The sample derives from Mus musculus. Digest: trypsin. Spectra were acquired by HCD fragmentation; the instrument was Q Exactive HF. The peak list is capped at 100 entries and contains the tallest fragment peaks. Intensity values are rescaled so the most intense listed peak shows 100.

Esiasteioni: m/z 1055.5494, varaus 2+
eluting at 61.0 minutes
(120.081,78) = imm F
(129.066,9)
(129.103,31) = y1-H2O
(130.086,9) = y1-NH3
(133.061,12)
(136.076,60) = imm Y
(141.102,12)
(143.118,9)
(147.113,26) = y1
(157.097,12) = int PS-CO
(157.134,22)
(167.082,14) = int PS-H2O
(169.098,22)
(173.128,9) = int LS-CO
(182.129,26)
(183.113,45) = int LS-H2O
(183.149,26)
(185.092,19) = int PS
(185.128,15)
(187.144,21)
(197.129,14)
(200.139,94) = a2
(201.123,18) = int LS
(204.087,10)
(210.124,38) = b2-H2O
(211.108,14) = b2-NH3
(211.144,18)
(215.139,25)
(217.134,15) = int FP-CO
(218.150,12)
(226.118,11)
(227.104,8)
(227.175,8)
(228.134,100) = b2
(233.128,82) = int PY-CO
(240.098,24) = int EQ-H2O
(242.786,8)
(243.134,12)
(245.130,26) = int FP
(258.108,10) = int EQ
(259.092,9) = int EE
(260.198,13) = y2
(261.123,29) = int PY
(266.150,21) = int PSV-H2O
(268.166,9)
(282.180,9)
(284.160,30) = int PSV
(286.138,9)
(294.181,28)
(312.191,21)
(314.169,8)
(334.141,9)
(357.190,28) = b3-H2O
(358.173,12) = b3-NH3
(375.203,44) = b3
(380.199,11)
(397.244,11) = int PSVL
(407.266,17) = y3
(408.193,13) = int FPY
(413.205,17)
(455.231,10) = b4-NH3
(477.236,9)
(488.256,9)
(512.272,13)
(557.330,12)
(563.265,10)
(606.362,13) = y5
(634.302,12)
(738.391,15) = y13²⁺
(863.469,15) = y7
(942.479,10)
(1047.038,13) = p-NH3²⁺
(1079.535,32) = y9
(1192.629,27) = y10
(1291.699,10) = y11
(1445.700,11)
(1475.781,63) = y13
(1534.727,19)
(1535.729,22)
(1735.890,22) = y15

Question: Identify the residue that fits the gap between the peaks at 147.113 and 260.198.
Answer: Subtraction gives 113.085, which matches the residue mass of leucine or isoleucine (L/I) (113.084).

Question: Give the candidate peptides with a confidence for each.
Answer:
* QVFPYPSVLSEEQAQFLK	0.99

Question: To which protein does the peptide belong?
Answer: Very long-chain specific acyl-CoA dehydrogenase, mitochondrial (Acadvl, P50544), residues 87 to 104.

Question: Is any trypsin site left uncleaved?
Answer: Zero.